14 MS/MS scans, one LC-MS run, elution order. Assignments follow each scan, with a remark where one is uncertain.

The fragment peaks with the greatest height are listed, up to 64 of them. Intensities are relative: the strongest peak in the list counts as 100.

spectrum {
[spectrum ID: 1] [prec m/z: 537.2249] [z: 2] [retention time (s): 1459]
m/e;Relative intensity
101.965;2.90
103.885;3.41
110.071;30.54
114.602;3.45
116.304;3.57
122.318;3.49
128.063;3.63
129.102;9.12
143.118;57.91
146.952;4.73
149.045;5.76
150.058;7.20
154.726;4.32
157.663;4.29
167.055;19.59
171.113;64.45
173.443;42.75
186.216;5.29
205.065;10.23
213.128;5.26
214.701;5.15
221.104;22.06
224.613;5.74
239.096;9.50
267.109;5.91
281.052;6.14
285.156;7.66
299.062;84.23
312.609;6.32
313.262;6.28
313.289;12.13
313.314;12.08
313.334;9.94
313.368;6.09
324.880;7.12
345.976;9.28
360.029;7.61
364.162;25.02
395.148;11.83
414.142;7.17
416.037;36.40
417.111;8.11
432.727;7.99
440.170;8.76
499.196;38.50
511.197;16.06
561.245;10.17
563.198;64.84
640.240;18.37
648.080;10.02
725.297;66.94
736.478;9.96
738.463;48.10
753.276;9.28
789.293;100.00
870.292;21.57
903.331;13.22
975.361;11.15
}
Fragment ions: y1 (150.058), y4 (563.198), y6 (789.293), y6^2+ (395.148), y7 (903.331), b2 (171.113), b3 (285.156), y4-CH4SO (499.196), y6-CH4SO (725.297), a2 (143.118), PEH internal (364.162), EHM[Oxidation] internal (414.142), PEHM[Oxidation] internal (511.197), PEHM[Oxidation]E internal (640.240), immonium H (110.071)
Proposed peptides:
#1 VANPEHM[Oxidation]EM, tentative, 55%

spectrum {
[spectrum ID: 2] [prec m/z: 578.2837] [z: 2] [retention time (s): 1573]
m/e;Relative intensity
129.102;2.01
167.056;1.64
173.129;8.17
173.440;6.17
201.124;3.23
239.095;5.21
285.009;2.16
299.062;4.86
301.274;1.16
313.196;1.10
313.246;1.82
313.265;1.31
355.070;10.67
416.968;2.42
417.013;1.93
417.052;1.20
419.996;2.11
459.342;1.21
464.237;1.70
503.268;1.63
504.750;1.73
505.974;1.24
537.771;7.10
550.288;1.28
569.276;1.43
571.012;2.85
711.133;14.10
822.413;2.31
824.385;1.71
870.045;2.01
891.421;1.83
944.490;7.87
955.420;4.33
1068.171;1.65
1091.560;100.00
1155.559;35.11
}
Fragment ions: nothing assigned
Proposed peptides: no reliable match

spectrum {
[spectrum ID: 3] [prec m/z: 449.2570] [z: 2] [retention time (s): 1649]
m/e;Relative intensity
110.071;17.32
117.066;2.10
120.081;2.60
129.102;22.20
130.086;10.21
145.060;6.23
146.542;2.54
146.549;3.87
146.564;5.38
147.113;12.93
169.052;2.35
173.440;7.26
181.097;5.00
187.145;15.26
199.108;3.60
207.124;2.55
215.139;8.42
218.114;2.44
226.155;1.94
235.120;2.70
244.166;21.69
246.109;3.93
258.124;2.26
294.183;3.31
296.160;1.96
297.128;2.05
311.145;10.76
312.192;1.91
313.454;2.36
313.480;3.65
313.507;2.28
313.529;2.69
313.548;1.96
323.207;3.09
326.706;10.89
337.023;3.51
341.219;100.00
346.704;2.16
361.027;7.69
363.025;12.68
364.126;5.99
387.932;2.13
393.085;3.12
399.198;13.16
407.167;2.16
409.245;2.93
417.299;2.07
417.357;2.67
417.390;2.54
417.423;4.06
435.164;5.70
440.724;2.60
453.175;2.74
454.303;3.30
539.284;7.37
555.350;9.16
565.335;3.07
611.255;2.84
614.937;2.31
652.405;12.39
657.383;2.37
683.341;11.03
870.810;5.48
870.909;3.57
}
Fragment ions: y1 (147.113), y2 (244.166), y3 (341.219), y4 (454.303), y5 (555.350), y6 (652.405), y6^2+ (326.706), b2 (145.060), b3 (246.109), y1-H2O (129.102), y1-NH3 (130.086), y2-H2O (226.155), y3-H2O (323.207), b6-H2O (539.284), a2 (117.066), a3 (218.114), TP-H2O internal (181.097), TL-CO internal (187.145), TP internal (199.108), TL internal (215.139), PTL-H2O internal (294.183), PTL internal (312.192), PTLP internal (409.245)
Proposed peptides:
#1 SGTPTLPPK, confident, 99%
Formula: C40H68N10O13
Mass error: +3.0 ppm
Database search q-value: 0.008
Protein: NHS-like protein 3 (NHSL3, Q9P206)
Location: 529-537
Species: Homo sapiens

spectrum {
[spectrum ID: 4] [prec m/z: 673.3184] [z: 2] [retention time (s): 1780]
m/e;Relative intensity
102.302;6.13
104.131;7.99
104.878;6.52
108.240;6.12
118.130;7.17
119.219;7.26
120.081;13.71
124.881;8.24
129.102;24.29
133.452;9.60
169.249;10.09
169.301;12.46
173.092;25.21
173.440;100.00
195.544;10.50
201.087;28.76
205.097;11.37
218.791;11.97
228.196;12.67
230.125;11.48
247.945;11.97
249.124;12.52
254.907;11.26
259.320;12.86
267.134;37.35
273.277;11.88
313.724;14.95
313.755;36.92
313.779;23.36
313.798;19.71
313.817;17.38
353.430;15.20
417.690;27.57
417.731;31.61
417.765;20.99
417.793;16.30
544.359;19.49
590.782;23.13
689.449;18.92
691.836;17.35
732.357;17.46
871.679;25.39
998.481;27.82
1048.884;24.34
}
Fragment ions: nothing assigned
Proposed peptides: unknown

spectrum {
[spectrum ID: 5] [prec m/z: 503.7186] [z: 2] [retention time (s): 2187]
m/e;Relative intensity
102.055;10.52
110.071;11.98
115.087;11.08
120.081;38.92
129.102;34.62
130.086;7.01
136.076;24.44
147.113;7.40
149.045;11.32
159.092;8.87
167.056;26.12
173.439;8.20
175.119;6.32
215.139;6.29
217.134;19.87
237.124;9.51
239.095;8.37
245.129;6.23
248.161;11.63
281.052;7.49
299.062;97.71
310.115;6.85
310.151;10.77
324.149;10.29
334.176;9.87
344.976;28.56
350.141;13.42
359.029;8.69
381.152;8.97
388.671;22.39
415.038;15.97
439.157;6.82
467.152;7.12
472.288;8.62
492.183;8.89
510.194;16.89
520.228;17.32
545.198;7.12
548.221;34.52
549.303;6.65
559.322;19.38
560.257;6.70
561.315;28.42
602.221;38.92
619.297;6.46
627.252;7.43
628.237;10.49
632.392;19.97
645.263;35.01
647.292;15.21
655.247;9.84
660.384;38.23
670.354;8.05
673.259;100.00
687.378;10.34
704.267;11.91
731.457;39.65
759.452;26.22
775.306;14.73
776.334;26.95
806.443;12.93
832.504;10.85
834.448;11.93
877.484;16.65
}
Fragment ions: y2 (237.124), y3 (334.176), b4 (545.198), b5 (602.221), b6 (673.259), b6-H2O (655.247), a6 (645.263), DHG internal (310.115), DHGA internal (381.152), EDHG internal (439.157), immonium E (102.055), immonium H (110.071), immonium F (120.081), immonium Y (136.076)
Proposed peptides:
#1 YEDHGAPFA, leaning, 75%

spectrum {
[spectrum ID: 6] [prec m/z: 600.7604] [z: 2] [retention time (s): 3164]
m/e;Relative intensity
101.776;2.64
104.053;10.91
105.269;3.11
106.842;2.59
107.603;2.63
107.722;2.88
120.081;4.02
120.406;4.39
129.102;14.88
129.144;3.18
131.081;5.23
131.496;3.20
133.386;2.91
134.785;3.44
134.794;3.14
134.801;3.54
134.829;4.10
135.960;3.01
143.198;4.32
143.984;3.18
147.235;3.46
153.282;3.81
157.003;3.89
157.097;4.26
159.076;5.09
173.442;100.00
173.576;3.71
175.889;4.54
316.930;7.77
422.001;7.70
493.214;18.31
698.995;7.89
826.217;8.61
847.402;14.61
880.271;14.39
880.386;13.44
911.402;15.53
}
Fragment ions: nothing assigned
Proposed peptides: unassigned

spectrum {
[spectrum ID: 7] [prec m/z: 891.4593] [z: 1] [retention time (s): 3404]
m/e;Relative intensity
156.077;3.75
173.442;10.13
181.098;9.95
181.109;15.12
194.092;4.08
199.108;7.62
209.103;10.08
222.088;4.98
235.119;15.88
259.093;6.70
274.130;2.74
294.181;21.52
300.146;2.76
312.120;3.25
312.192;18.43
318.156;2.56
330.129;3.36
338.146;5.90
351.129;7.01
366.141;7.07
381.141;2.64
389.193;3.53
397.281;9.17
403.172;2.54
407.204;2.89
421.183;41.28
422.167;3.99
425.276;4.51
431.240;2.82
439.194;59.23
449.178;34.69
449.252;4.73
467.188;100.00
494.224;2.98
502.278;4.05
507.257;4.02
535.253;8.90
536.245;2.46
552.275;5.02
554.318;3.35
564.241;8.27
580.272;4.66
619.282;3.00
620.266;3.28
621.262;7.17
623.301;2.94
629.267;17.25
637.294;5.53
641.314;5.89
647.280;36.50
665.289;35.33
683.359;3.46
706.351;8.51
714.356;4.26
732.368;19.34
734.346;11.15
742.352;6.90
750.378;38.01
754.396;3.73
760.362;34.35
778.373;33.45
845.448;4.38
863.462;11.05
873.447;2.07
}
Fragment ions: y3 (312.192), y4 (425.276), b2 (259.093), b3 (330.129), b4 (467.188), b5 (580.272), y3-H2O (294.181), b4-H2O (449.178), a4 (439.194), a5 (552.275), prec-H2O (873.447), EAH internal (338.146)
Proposed peptides:
#1 EEAHLPPV, fairly confident, 85%
Formula: C40H62N10O13
Mass error: +2.5 ppm
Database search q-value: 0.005
Protein: Ankyrin repeat and LEM domain-containing protein 2 (ANKLE2, Q86XL3)
Location: 722-729
Species: Homo sapiens

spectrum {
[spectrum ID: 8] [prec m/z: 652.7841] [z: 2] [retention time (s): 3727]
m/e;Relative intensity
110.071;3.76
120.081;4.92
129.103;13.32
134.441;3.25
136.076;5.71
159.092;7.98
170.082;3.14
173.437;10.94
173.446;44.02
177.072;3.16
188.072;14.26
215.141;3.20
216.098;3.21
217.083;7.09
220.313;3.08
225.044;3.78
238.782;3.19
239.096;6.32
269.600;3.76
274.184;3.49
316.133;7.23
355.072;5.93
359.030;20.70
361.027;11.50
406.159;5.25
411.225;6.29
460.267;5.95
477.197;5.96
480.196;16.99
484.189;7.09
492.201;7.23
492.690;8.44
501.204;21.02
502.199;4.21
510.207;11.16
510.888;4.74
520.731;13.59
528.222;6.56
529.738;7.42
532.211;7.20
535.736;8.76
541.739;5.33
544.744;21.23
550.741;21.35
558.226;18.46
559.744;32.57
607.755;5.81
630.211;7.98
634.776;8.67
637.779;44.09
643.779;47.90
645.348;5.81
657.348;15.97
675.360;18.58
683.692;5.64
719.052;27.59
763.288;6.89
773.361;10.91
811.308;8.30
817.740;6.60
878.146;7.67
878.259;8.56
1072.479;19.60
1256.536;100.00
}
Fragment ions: nothing assigned
Proposed peptides: unknown

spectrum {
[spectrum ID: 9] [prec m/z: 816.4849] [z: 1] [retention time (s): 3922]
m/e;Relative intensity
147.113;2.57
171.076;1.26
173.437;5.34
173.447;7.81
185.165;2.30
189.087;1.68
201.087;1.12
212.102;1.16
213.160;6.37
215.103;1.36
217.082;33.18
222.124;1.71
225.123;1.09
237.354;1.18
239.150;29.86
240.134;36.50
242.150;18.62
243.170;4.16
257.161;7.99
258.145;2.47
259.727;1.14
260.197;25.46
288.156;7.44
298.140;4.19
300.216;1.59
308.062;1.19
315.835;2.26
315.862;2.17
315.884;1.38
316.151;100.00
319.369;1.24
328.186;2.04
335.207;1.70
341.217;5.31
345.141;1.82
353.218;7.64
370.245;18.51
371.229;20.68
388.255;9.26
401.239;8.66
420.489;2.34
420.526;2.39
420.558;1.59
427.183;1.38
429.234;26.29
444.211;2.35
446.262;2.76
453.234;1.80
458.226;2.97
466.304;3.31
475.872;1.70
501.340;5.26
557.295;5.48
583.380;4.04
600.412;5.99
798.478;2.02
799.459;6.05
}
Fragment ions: y2 (260.197), y3 (388.255), y4 (501.340), y5 (600.412), b2 (217.082), b3 (316.151), b4 (429.234), b5 (557.295), y3-H2O (370.245), y5-NH3 (583.380), a2 (189.087), a3 (288.156), a4 (401.239), prec-H2O (798.478), prec-NH3 (799.459), VL-CO internal (185.165), VL internal (213.160), LQ internal (242.150), QK internal (257.161), VLQ internal (341.217)
Proposed peptides:
#1 SEVLQKL, tentative, 50%
#2 TDVLQKI, doubtful, 30%
More than one peptide fits the precursor and some of the fragments.

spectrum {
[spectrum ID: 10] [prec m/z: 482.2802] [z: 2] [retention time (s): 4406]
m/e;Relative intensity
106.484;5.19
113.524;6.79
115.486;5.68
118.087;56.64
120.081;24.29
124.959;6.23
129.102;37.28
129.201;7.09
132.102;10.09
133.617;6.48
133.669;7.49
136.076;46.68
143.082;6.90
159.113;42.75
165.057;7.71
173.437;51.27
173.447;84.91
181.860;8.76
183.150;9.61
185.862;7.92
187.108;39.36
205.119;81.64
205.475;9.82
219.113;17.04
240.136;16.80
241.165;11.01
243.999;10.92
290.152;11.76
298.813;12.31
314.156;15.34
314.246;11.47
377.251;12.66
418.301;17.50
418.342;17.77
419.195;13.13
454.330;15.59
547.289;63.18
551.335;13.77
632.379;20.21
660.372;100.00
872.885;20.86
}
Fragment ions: y1 (118.087), y2 (205.119), b5 (547.289), b6 (660.372), y2-H2O (187.108), b2-H2O (240.136), a6 (632.379), AFA internal (290.152), EAFA internal (419.195), immonium F (120.081)
Proposed peptides:
#1 KEAFAIVSV, fairly confident, 90%
Formula: C45H74N10O13
Mass error: +2.2 ppm
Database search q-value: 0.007

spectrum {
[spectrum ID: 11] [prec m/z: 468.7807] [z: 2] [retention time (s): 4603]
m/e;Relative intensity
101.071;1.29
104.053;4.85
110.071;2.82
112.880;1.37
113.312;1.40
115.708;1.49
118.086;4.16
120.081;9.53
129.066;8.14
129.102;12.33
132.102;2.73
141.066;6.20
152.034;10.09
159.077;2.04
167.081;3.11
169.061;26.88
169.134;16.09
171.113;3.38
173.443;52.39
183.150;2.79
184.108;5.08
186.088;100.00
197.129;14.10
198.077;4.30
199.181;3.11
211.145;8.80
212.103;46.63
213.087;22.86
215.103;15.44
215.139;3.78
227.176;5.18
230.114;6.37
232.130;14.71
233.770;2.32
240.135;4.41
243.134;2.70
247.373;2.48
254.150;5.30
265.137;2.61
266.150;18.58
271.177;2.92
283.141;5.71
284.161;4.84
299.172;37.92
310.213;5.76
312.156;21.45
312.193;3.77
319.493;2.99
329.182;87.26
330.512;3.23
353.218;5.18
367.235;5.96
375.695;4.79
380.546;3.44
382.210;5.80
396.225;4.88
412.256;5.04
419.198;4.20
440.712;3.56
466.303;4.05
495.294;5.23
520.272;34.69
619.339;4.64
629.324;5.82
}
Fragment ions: y1 (118.086), y2 (232.130), y3 (329.182), b2 (186.088), b3 (299.172), b4 (412.256), y2-NH3 (215.103), y3-NH3 (312.156), b2-NH3 (169.061), a3 (271.177), PV-CO internal (169.134), LP-CO internal (183.150), PN-CO internal (184.108), PV internal (197.129), IL-CO internal (199.181), LP internal (211.145), PN internal (212.103), IL internal (227.176), LPV internal (310.213), immonium Q (101.071)
Proposed peptides:
#1 GQILPVPNV, fairly confident, 95%
Formula: C43H73N11O12
Mass error: +3.0 ppm
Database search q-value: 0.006
Protein: Protein RCC2 (RCC2, Q9P258)
Location: 322-330
Species: Homo sapiens

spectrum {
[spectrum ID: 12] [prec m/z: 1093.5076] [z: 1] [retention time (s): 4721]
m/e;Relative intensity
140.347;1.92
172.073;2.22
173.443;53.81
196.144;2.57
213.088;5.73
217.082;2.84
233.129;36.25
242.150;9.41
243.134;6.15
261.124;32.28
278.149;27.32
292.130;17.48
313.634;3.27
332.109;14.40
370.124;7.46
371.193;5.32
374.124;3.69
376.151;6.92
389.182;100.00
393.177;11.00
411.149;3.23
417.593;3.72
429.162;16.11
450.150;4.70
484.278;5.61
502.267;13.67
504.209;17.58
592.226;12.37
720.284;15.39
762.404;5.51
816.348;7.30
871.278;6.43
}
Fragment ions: y6 (762.404), b2 (217.082), b3 (332.109), b4 (429.162), b5 (592.226), b6 (720.284), y2-H2O (243.134), y4-H2O (484.278), b4-H2O (411.149), b7-NH3 (816.348)
Proposed peptides:
#1 SEDPYQLEL, fairly confident, 95%
Formula: C48H72N10O19
Mass error: +2.6 ppm
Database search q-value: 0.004
Protein: Cyclic AMP-responsive element-binding protein 3 (CREB3, O43889)
Location: 271-279
Species: Homo sapiens

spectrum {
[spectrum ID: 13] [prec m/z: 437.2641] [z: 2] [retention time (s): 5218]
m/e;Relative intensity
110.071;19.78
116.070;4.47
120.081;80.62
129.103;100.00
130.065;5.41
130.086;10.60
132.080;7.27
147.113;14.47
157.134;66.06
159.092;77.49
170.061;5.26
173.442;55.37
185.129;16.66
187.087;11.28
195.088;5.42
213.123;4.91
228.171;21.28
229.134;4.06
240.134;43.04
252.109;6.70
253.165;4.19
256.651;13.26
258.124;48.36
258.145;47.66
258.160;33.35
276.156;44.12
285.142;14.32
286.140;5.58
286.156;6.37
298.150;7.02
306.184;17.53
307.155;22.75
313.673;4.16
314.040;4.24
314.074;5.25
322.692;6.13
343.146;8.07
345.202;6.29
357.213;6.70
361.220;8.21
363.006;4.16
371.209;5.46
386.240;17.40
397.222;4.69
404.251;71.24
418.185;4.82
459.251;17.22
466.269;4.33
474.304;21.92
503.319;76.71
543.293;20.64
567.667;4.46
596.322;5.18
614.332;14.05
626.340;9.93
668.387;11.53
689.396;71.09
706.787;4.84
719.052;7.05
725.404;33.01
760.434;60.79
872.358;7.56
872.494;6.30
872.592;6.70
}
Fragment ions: nothing assigned
Proposed peptides: no reliable match

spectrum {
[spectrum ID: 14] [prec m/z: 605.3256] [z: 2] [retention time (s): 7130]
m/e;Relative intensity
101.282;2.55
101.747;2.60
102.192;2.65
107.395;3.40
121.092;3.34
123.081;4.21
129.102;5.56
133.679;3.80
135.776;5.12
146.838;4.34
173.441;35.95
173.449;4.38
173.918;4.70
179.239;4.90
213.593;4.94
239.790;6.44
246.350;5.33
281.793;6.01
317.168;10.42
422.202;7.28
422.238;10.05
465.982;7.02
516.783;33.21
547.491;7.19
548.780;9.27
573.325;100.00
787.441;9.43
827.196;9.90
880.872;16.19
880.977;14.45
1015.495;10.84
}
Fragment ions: nothing assigned
Proposed peptides: no reliable match

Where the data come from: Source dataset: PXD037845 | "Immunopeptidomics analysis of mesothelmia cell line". Species sampled: Homo sapiens. Cryomilled cells lysed in IGEPAL buffer; HLA-I complexes captured with W6/32 antibody, eluted with 10% acetic acid, RP-HPLC fractionated into 48 fractions concatenated to 10; nanoLC C18 Orbitrap Fusion DDA, HCD, no enzyme. Protease treatment was omitted before the peptides were measured. Instrument = Orbitrap Fusion.